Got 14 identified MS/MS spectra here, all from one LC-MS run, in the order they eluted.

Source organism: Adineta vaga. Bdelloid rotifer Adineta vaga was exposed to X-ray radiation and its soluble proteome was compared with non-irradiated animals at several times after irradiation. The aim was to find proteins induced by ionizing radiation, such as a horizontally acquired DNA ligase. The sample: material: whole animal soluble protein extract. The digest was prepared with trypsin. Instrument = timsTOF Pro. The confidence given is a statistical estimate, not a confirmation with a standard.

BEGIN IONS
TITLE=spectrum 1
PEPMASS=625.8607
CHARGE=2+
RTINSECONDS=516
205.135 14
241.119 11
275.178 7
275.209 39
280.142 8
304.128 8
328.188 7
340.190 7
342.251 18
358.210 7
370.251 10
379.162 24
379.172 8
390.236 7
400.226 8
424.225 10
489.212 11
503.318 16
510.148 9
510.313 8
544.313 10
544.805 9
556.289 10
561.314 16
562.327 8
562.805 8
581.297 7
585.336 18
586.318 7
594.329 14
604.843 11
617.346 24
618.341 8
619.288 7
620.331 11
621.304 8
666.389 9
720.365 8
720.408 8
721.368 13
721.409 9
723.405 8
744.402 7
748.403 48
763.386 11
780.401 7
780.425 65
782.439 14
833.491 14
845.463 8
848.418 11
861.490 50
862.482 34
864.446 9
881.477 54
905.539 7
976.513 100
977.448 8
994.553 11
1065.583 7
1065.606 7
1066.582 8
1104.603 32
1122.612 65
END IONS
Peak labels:
y(2): 275.209
a(4): 342.251
b(4): 370.251
internal-TGGY: 379.162
y(3): 390.236
y(4): 503.318
b(6)-H2O: 510.313
b(7): 585.336
precursor-NH3^2: 617.346
y(5): 666.389
a(8): 720.408
y(6): 723.405
b(8): 748.403
y(7)-NH3: 763.386
y(7): 780.425
a(9): 833.491
b(9): 861.490
y(8)-NH3: 864.446
y(8): 881.477
b(10): 976.513
y(9): 994.553
y(10): 1065.583
y(10)+i: 1066.582
b(11): 1104.603
y(11): 1122.612
Peptide call: KGALTGGYIDKK
Reliability: confident, 99%
Formula: C56H95N15O17
Bonds covered: 11 of 11
Residues the ladder does not order: none

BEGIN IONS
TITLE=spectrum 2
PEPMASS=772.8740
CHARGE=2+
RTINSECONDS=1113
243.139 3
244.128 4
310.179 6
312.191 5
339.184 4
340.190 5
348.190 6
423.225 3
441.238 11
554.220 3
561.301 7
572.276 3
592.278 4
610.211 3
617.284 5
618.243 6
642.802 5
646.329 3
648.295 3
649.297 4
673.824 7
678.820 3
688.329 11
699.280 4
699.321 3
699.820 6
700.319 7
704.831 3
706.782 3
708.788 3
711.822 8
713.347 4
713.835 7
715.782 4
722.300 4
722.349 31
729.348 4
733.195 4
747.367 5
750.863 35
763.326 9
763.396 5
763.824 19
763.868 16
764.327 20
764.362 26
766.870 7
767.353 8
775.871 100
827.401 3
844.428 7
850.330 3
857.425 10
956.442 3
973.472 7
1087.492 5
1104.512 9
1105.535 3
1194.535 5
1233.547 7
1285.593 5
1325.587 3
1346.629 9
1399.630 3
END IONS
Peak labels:
y(2)-NH3: 244.128
b(3): 312.191
internal-PIE: 340.190
y(3): 348.190
b(4)-H2O: 423.225
b(4): 441.238
b(5): 572.276
y(10)^2: 617.284
b(11)^2: 642.802
y(11)^2: 673.824
y(6): 688.329
b(12)^2: 699.820
b(12)^2+i: 700.319
y(12)-H2O^2: 713.347
y(12)-NH3^2: 713.835
y(12)^2: 722.349
precursor-H2O^2: 763.868
precursor-NH3^2: 764.362
y(7)-NH3: 827.401
y(7): 844.428
b(7): 857.425
y(8)-NH3: 956.442
y(8): 973.472
y(9)-NH3: 1087.492
y(9): 1104.512
y(10): 1233.547
y(11): 1346.629
Peptide call: TPIEMERPNESNK
Reliability: confident, 99%
Formula: C63H105N19O24S
Bonds covered: 10 of 12
Residues the ladder does not order: P8-E10

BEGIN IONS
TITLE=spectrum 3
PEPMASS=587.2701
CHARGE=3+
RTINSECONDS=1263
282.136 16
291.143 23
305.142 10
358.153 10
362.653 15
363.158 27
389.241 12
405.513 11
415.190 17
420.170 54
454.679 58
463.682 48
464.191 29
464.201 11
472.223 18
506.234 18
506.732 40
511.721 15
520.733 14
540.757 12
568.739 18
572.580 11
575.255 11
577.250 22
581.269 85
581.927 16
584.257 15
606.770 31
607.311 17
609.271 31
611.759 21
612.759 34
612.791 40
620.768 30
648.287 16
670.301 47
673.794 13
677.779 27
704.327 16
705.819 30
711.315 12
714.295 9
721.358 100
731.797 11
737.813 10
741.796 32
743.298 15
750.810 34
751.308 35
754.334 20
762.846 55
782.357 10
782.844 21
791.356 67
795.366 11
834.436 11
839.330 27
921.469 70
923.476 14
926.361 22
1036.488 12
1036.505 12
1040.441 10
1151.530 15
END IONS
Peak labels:
b(5)^2: 305.142
b(6)^2: 362.653
y(3): 389.241
b(3): 415.190
b(7)^2: 420.170
b(8)-H2O^2: 454.679
b(8)^2: 463.682
b(4): 472.223
b(9)-NH3^2: 511.721
b(10)-NH3^2: 568.739
b(10)^2: 577.250
precursor-H2O^3: 581.269
y(5): 607.311
b(5): 609.271
b(11)-H2O^2: 611.759
b(11)^2: 620.768
b(12)-NH3^2: 677.779
y(6)-NH3: 704.327
y(6): 721.358
y(13)^2: 737.813
b(13)-H2O^2: 741.796
b(13)^2: 750.810
b(13)^2+i: 751.308
y(7): 834.436
b(7): 839.330
y(8): 921.469
b(8): 926.361
y(9): 1036.505
y(10): 1151.530
Peptide call: EREGHDDSINSMEIK
Reliability: confident, 99%
Formula: C70H114N22O29S
Bonds covered: 12 of 14
Residues the ladder does not order: E1-R2, I14-K15

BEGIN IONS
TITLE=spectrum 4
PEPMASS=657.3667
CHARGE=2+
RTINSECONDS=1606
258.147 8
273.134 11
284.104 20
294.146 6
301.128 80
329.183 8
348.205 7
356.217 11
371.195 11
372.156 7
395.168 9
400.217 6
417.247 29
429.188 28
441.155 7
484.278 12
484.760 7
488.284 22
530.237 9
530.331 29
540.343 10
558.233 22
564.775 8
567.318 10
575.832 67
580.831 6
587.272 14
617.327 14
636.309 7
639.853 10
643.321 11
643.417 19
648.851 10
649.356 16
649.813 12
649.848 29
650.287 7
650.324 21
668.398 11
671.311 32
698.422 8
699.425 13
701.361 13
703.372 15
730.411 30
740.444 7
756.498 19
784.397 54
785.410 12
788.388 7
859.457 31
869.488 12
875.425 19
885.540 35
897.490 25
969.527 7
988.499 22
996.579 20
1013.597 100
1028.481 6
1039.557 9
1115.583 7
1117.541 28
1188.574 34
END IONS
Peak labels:
y(2)-NH3: 258.147
a(2): 273.134
b(2): 301.128
y(3)-NH3: 329.183
internal-EIL: 356.217
internal-QEI: 371.195
internal-HQE: 395.168
y(4)-NH3: 400.217
y(4): 417.247
b(3): 429.188
internal-QEIL: 484.278
b(8)^2: 484.760
a(4): 530.237
y(5): 530.331
b(4): 558.233
y(10)-NH3^2: 567.318
y(10)^2: 575.832
a(5): 643.321
y(6): 643.417
precursor-NH3^2: 648.851
precursor-NH3^2+i: 649.356
b(5): 671.311
y(7): 756.498
b(6): 784.397
a(7): 869.488
y(8): 885.540
b(7): 897.490
y(9)-NH3: 996.579
y(9): 1013.597
b(9): 1039.557
Peptide call: YHQEILLAAQK
Reliability: confident, 99%
Formula: C60H96N16O17
Bonds covered: 9 of 10
Residues the ladder does not order: Q10-K11

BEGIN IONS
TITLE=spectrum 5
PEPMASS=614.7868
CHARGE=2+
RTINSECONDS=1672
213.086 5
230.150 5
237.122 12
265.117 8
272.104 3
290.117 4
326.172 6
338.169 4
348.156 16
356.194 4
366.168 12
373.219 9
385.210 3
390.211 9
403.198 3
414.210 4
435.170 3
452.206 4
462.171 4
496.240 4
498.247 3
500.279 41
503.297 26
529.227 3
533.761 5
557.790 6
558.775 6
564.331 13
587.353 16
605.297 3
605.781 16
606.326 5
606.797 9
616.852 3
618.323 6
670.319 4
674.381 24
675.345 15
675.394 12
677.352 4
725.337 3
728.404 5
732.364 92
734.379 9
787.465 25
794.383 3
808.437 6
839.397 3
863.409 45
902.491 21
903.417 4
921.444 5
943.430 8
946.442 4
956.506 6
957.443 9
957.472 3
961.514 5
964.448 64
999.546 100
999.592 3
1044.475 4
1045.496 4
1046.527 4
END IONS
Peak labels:
a(2): 237.122
b(2): 265.117
internal-TMG: 290.117
b(3)-H2O: 348.156
b(3): 366.168
y(3): 390.211
y(4): 503.297
precursor-H2O^2: 605.781
y(5): 618.323
y(6): 675.345
y(7): 732.364
y(8): 863.409
y(9)-H2O: 946.442
y(9): 964.448
Peptide call: TYTMGGDLSQR
Reliability: confident, 99%
Formula: C50H81N15O19S
Bonds covered: 7 of 10
Residues the ladder does not order: T1-Y2, S9-R11
Probably mixed in: TKPDLSTLPTR [z=2] - b(2) 230.150, y(3) 373.219, y(5) 587.353, y(6) 674.381, y(7) 787.465, y(8) 902.491, y(9) 999.546

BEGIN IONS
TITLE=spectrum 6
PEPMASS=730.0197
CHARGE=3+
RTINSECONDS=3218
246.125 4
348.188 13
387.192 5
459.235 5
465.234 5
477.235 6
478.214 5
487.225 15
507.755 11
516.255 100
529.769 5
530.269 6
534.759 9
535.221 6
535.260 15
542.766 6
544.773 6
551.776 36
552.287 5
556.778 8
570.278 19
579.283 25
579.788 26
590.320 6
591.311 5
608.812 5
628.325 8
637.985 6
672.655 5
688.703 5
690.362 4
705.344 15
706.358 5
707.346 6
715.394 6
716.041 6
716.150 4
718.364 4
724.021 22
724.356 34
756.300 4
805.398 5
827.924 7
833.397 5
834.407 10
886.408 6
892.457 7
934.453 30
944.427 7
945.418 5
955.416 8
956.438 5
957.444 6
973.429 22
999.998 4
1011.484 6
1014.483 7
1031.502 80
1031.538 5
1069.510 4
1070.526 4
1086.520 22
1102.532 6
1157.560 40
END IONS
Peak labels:
y(3): 348.188
y(4): 477.235
b(9)-H2O^2: 478.214
b(9)^2: 487.225
y(9)^2: 516.255
b(10)-H2O^2: 534.759
b(5): 535.221
b(10)-NH3^2: 535.260
y(10)-H2O^2: 542.766
y(10)^2: 551.776
b(11)-H2O^2: 570.278
b(11)^2: 579.283
b(11)^2+i: 579.788
y(5): 590.320
y(6): 705.344
precursor-H2O^3: 724.021
precursor-NH3^3: 724.356
b(7)-NH3: 756.300
y(7): 833.397
b(8): 886.408
y(8): 934.453
b(9)-H2O: 955.416
b(9): 973.429
y(18)-NH3^2: 999.998
y(9)-NH3: 1014.483
y(9): 1031.502
b(10)-NH3: 1069.510
b(10): 1086.520
y(10): 1102.532
b(11): 1157.560
Peptide call: DGSFQTHLSIAPTQDIESNK
Reliability: confident, 99%
Formula: C93H146N26O35
Bonds covered: 11 of 19
Residues the ladder does not order: D1-Q5, T6-L8, S18-K20

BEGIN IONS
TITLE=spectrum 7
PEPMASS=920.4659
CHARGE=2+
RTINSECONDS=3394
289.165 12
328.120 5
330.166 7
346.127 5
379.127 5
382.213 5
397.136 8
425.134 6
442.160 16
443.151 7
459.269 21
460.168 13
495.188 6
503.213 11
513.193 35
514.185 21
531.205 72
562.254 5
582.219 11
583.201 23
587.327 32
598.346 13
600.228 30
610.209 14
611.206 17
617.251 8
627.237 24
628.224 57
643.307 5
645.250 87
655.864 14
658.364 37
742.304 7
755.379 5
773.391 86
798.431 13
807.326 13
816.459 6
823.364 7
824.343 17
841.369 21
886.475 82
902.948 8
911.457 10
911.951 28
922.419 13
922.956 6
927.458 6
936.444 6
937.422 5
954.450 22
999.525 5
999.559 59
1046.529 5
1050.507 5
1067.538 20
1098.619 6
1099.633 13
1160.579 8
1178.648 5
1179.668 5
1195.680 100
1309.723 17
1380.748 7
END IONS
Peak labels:
y(2): 289.165
b(3): 346.127
b(4)-H2O: 442.160
y(4): 459.269
b(4): 460.168
a(5): 503.213
b(5)-H2O: 513.193
b(5): 531.205
y(5): 587.327
y(11)^2: 598.346
a(6): 617.251
b(6)-H2O: 627.237
b(6)-NH3: 628.224
b(6): 645.250
y(6): 658.364
b(7): 742.304
y(7)-H2O: 755.379
y(7): 773.391
y(15)^2: 798.431
b(8)-H2O: 823.364
b(8)-NH3: 824.343
b(8): 841.369
y(8): 886.475
precursor-H2O^2: 911.457
precursor-NH3^2: 911.951
b(9)-H2O: 936.444
b(9)-NH3: 937.422
b(9): 954.450
y(9): 999.559
b(10)-NH3: 1050.507
b(10): 1067.538
y(10): 1098.619
y(11)-NH3: 1178.648
y(11): 1195.680
y(12): 1309.723
Peptide call: EDTNANPVLLDAQGLNR
Reliability: confident, 99%
Formula: C76H126N24O29
Bonds covered: 13 of 16
Residues the ladder does not order: E1-D2, G14-L15, N16-R17

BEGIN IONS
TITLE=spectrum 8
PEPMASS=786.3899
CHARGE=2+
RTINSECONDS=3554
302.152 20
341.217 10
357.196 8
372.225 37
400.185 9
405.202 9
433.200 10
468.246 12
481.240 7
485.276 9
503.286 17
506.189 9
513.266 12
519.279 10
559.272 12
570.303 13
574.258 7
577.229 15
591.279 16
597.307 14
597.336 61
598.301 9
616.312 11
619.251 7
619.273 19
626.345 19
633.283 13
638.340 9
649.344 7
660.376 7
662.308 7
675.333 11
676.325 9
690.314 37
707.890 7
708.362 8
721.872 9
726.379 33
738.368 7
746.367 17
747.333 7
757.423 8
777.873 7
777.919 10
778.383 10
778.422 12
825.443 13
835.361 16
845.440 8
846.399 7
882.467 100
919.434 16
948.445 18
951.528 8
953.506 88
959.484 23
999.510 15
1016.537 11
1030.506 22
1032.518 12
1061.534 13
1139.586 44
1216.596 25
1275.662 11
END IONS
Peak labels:
b(3): 302.152
y(3): 372.225
a(4): 405.202
b(4): 433.200
y(9)-H2O^2: 468.246
internal-GMMW: 506.189
y(10)^2: 570.303
a(5): 591.279
y(5): 597.336
b(5): 619.273
b(6): 690.314
y(6)-H2O: 708.362
y(6): 726.379
b(7): 747.333
precursor-NH3^2: 777.873
y(7): 825.443
b(8): 846.399
y(8): 882.467
y(9): 953.506
y(10): 1139.586
Peptide call: LGMMWAGVEPQPQK
Reliability: confident, 99%
Formula: C70H110N18O19S2
Bonds covered: 8 of 13
Residues the ladder does not order: L1-M3, P10-Q11, P12-K14

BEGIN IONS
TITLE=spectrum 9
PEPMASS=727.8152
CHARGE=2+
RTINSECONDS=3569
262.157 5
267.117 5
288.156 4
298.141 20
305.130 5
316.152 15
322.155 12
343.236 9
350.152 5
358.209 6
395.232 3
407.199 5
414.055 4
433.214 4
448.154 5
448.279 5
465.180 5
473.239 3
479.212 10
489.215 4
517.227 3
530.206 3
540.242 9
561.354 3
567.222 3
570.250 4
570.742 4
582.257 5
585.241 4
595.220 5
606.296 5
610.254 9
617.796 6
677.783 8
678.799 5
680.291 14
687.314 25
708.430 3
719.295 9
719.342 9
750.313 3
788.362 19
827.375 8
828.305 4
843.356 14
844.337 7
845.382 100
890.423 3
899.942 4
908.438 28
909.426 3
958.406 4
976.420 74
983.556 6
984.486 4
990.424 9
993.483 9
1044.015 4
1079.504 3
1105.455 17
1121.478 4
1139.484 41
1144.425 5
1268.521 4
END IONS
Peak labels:
a(3): 288.156
b(3)-H2O: 298.141
b(3): 316.152
b(4): 479.212
y(4): 540.242
y(9)^2: 570.250
a(5): 582.257
b(5): 610.254
y(5): 687.314
precursor-NH3^2: 719.295
b(7)-H2O: 750.313
y(6): 788.362
y(7)-H2O: 827.375
y(7): 845.382
y(8)-H2O: 958.406
y(8): 976.420
y(9)-H2O: 1121.478
y(9): 1139.484
Peptide call: DSIYMGTFYDSR
Reliability: confident, 99%
Formula: C64H91N15O22S
Bonds covered: 6 of 11
Residues the ladder does not order: D1-I3, Y9-R12

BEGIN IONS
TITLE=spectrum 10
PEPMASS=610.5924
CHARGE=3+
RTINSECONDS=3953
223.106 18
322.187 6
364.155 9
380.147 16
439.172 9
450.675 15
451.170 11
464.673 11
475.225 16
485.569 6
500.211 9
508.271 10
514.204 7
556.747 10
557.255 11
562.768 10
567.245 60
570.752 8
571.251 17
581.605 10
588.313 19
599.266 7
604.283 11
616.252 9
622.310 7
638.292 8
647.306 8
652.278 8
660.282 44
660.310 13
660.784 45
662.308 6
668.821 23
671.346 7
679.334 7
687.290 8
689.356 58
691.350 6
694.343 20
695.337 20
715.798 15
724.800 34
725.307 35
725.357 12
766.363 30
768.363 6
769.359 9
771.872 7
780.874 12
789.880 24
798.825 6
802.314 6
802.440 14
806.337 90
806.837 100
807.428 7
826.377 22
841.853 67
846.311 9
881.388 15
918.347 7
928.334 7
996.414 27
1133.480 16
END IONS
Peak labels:
y(2): 322.187
internal-WHD: 439.172
y(3): 508.271
y(9)^2: 567.245
internal-YEWH: 616.252
y(4): 622.310
y(10)^2: 660.282
y(10)^2+i: 660.784
y(5)-NH3: 662.308
y(5): 679.334
y(11)-H2O^2: 715.798
y(11)^2: 724.800
y(11)^2+i: 725.307
y(6): 766.363
y(12)^2: 806.337
y(12)^2+i: 806.837
y(13)^2: 841.853
y(7): 881.388
y(8): 996.414
y(9): 1133.480
Peptide call: FAYEWHDDSGNWFR
Reliability: confident, 99%
Formula: C86H104N22O24
Bonds covered: 12 of 13
Residues the ladder does not order: F13-R14

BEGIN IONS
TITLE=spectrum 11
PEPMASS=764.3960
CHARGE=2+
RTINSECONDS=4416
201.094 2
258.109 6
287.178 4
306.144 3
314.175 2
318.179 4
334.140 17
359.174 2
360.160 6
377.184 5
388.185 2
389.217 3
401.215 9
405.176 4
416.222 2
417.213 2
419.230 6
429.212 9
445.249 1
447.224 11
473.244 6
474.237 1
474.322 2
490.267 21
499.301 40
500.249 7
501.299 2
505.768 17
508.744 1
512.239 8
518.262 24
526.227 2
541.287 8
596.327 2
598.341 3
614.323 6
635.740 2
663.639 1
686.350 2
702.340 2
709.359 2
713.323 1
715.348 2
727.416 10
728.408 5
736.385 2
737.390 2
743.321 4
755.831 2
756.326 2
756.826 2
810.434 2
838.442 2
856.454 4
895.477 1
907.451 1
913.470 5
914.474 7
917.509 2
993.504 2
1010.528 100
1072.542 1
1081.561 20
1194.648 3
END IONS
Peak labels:
a(3): 306.144
internal-GFL: 318.179
b(3): 334.140
internal-GFLA: 389.217
a(4): 419.230
b(4)-H2O: 429.212
b(4): 447.224
a(5): 490.267
y(4): 499.301
b(5)-H2O: 500.249
y(9)^2: 505.768
internal-PGELD: 512.239
b(5): 518.262
y(10)^2: 541.287
y(5): 614.323
y(6): 727.416
y(7)-H2O: 838.442
y(7): 856.454
y(8): 913.470
y(9)-NH3: 993.504
y(9): 1010.528
y(10): 1081.561
y(11): 1194.648
Peptide call: EGFLAPGELDPLNR
Reliability: confident, 99%
Formula: C68H106N18O22
Bonds covered: 8 of 13
Residues the ladder does not order: E1-F3, P11-R14

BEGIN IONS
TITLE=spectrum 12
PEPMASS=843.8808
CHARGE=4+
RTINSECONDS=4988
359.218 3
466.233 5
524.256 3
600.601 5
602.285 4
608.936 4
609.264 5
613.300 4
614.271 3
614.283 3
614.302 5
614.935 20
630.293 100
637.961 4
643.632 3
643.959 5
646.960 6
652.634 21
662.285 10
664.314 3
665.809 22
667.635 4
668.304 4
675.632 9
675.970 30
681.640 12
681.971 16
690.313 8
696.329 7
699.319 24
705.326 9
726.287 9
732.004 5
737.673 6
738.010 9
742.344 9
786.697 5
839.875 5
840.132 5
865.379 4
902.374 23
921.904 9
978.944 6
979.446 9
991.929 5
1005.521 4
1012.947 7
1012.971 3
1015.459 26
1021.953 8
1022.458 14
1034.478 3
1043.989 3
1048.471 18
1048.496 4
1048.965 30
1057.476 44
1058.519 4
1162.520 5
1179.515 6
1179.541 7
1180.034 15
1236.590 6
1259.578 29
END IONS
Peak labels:
y(4): 466.233
y(5): 613.300
b(15)^3: 614.935
y(10)^2: 630.293
b(16)^3: 652.634
y(11)^2: 665.809
b(17)^3: 681.640
b(17)^3+i: 681.971
b(18)^3: 705.326
b(6): 726.287
b(19)^3: 737.673
b(19)^3+i: 738.010
y(6): 742.344
b(20)^3: 786.697
y(7): 902.374
b(15)^2: 921.904
b(17)-H2O^2: 1012.947
y(8): 1015.459
b(17)^2: 1021.953
b(17)^2+i: 1022.458
b(18)-H2O^2: 1048.471
b(18)-NH3^2: 1048.965
b(18)^2: 1057.476
y(9): 1162.520
b(20)^2: 1179.541
b(20)^2+i: 1180.034
y(10): 1259.578
Peptide call: IC(+57.02)EHADTHDKIFC(+57.02)TNLSAPFIC(+57.02)EFFGDK
Reliability: fairly confident, 90%
Formula: C149H218N38O46S3
Bonds covered: 11 of 27
Residues the ladder does not order: I1-D6, T7-N15, F25-K28

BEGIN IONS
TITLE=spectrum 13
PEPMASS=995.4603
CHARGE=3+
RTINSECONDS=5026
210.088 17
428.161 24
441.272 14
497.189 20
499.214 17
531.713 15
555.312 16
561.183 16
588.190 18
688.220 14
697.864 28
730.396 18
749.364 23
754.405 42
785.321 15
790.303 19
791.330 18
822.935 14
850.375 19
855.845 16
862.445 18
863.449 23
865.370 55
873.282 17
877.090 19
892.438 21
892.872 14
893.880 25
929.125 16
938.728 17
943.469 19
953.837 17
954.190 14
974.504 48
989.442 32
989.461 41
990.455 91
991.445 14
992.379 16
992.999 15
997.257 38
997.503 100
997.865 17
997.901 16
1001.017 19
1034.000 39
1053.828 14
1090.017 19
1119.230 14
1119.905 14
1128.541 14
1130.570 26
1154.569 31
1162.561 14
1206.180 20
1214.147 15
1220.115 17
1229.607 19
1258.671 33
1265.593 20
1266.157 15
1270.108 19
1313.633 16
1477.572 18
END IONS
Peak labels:
b(4)-H2O: 428.161
b(5)-H2O: 588.190
y(12)^2: 697.864
y(6): 749.364
y(13)^2: 754.405
b(14)-NH3^2: 855.845
y(7): 862.445
b(15)^2: 892.872
precursor-H2O^3: 989.461
y(17)^2: 1034.000
y(19)^2: 1154.569
y(21)^2: 1270.108
y(22)^2: 1313.633
b(12): 1477.572
Peptide call: (+42.01)-MNASC(+57.02)ALQHFC(+57.02)DLHGPQILLC(+57.02)TEAR
Reliability: fairly confident, 90%
Formula: C125H198N38O39S4
Bonds covered: 9 of 24
Residues the ladder does not order: M1-A3, C5-A6, L7-Q8, H9-D12, H14-G15, P16-I18, L20-R25

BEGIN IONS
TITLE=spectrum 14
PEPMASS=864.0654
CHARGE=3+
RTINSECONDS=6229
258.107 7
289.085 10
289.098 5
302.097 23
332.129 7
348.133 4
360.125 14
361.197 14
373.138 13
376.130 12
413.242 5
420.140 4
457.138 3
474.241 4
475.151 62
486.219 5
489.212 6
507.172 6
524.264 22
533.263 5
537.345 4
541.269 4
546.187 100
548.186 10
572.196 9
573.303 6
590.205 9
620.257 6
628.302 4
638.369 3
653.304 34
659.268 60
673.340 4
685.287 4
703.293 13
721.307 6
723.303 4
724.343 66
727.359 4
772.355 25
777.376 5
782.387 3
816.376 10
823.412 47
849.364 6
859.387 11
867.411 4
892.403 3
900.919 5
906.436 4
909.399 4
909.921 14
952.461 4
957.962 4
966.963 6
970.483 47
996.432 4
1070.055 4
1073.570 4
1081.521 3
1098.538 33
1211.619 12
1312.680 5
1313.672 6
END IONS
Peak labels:
internal-ADA: 258.107
b(2): 289.085
internal-C(+57.02)GA: 289.098
internal-DAD: 302.097
a(3): 332.129
b(3): 360.125
y(2): 361.197
internal-DADA: 373.138
internal-SC(+57.02)GA: 376.130
internal-DALI: 413.242
internal-C(+57.02)GAM: 420.140
b(4)-H2O: 457.138
internal-LISC(+57.02): 474.241
b(4): 475.151
y(3): 524.264
b(5): 546.187
y(4): 653.304
b(6): 659.268
y(5): 724.343
b(7): 772.355
y(13)-H2O^2: 777.376
y(6): 823.412
b(8): 859.387
y(15)-H2O^2: 900.919
y(15)^2: 909.921
y(7)-H2O: 952.461
y(16)-NH3^2: 957.962
y(7): 970.483
y(8)-NH3: 1081.521
y(8): 1098.538
y(9): 1211.619
y(10): 1312.680
y(10)+i: 1313.672
Peptide call: (+42.01)-MDADALISC(+57.02)GAMTLQFVAEYWR
Reliability: confident, 99%
Formula: C114H172N28O35S3
Bonds covered: 16 of 21
Residues the ladder does not order: M1-D2, C9-M12, W21-R22